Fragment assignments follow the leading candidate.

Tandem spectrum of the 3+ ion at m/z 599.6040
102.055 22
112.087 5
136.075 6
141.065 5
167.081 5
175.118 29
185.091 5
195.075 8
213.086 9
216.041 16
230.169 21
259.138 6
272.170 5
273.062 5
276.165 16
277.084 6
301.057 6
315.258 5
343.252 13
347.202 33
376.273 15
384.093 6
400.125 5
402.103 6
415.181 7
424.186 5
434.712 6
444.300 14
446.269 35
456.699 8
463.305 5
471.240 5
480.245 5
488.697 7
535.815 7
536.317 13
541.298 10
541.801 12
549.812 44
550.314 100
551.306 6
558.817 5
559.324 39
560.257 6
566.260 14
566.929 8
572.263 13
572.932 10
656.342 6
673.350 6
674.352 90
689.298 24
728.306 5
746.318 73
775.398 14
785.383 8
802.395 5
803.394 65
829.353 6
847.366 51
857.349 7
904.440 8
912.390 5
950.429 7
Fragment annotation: y1 175.118 | y2 276.165 | y3 347.202 | y4 446.269 | y5 689.298 | y6 746.318 | y7 847.366 | y7(2+) 424.186 | b1 343.252 | b2 444.300 | b3 559.324 | b4 674.352 | b5 803.394 | b6 950.429 | y2-NH3 259.138 | y6-H2O 728.306 | y7-H2O 829.353 | y7-H2O(2+) 415.181 | y8-H2O(2+) 488.697 | b4-H2O 656.342 | b5-H2O 785.383 | a1 315.258 | a5 775.398 | internal GY[+79.9663]-CO 273.062 | internal EM[+15.9949] 277.084 | internal GY[+79.9663] 301.057 | internal TGY[+79.9663]-H2O 384.093 | internal GY[+79.9663]V 400.125 | internal TGY[+79.9663] 402.103 | imm. E 102.055 | imm. R-NH3 112.087 | imm. Y 136.075 | imm. Y(ph) 216.041 | intact tag 230.169
Candidates:
- [+229.1629]-LTDDEM[+15.9949]TGY[+79.9663]VATR	99%
Mass error: -0.0 ppm
Matched intensity: 65%
Cleavages seen: 12 of 12
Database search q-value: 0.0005
Protein match: Mitogen-activated protein kinase 14B (mapk14b, Q9DGE1)
Location: 175-187
Organism: Danio rerio
Order not fixed by the main ion series: none

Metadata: Species of origin: Danio rerio. Liver lysis in 8 M urea, trypsin digestion, TMT labelling and pooling, high-pH reverse-phase fractionation into 6 fractions, IMAC phosphopeptide enrichment; nanoLC (EASY-nLC 1000) Q Exactive Plus DDA, HCD. Sample details: material: liver; extract: IMAC phosphopeptide enrichment; tmt mix: wild type and elovl6 knockout livers. The sample was digested using trypsin. Setup: Q Exactive Plus, HCD.